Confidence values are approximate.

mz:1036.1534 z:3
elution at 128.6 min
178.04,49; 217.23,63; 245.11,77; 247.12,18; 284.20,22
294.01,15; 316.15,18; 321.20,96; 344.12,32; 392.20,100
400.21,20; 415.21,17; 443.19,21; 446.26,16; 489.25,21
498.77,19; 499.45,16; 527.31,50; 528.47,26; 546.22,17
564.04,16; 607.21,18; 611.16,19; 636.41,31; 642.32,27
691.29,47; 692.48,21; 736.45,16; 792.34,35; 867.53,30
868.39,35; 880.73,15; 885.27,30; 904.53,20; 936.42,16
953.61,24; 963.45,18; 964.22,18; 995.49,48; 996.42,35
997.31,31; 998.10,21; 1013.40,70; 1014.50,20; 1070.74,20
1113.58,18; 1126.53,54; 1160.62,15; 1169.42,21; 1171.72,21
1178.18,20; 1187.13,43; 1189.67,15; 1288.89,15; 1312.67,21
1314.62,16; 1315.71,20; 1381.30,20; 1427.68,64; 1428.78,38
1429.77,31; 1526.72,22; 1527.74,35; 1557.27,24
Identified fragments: 284.20 = y2 +HK, 527.31 = y5 +GSV, 642.32 = y6 +D, 885.27 = y8 +QD, 443.19 = y8²⁺, 1013.40 = y9 +Q, 1126.53 = y10 +I, 564.04 = y10²⁺, 1312.67 = y11 +W, 1427.68 = y12 +D, 1526.72 = y13 +V, 963.45 = y17²⁺, 321.20 = b2 +(ac)-YD, 392.20 = b3 +A, 489.25 = b4 +P, 245.11 = b4²⁺, 636.41 = b5 +F, 868.39 = y8-NH3, 995.49 = y9-H2O, 178.04 = a1, 996.42 = y9-H2O+i, 1014.50 = y9+i, 1428.78 = y12+i
Likeliest peptide: (ac)-YDAPFVFAEVNADVVDWIQQDDGSVHK (0.90)
PTMs: acetylation on the N-terminus | Molecular formula: C141H200N34O46 | Theoretical neutral mass: 3105.4356 Da | Precursor error: +0.9 ppm | Source protein: Protein-glutamine gamma-glutamyltransferase 2 (TGM2, P21980) | Residues: 388-414 | Order not shown by the fragments: Y1-D2, V6-V10, N11-V14, Q20-D21, G23-V25, H26-K27

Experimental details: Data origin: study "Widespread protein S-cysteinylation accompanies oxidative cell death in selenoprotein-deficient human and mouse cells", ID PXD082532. Species in the dataset: Homo sapiens and Mus musculus. In situ TCA precipitation, lysis with NEM thiol blocking, acetone re-precipitation, in-gel trypsin digestion; C18 nanoLC 130-min gradient, Orbitrap Fusion Lumos with FAIMS (-40/-55/-70 V), DDA with HCD and ion-trap MS2. Sample details: extract: in-gel tryptic digest. The protein sample was treated with trypsin for digestion. Instrument and fragmentation method: Orbitrap Fusion Lumos, HCD. Fragments were measured at unit resolution, so match them within 0.5 m/z.